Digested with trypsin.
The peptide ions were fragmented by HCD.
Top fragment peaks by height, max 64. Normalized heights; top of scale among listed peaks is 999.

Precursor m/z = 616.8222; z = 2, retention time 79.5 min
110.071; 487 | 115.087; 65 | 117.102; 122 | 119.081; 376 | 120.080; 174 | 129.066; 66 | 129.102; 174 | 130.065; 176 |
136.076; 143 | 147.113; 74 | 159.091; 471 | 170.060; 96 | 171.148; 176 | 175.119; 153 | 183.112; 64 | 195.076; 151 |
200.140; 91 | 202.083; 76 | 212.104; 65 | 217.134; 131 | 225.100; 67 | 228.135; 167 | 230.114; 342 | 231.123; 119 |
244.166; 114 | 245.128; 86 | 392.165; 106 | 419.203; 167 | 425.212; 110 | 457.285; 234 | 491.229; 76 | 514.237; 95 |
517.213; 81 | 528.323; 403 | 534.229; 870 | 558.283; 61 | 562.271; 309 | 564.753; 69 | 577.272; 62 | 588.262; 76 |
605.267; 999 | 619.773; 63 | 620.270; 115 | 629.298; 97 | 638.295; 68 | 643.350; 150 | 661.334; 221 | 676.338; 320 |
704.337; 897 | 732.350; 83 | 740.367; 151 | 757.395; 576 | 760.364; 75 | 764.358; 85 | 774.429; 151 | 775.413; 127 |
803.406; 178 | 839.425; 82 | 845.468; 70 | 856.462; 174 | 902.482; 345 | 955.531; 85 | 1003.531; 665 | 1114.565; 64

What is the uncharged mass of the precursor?
That works out to 1231.630 Da: (m/z − 1.00728) × 2.

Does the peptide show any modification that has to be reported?
No, none to report.

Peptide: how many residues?
Number of residues: 11.

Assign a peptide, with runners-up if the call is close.
TQTGALVHSYR, 99%

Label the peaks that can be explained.
imm. H 110.071
imm. Y 136.076
y1 175.119
b2-H2O 212.104
b2 230.114
y3 425.212
y4 562.271
y5 661.334
y6-NH3 757.395
y6 774.429
y7 845.468
y8 902.482
y9 1003.531
y10-NH3 1114.565

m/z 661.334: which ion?
The identity of the m/z 661.334 peak is y5: the last 5 residues (VHSYR), charge 1+.

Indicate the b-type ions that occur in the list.
b2.

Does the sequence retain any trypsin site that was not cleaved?
Missed sites: 0.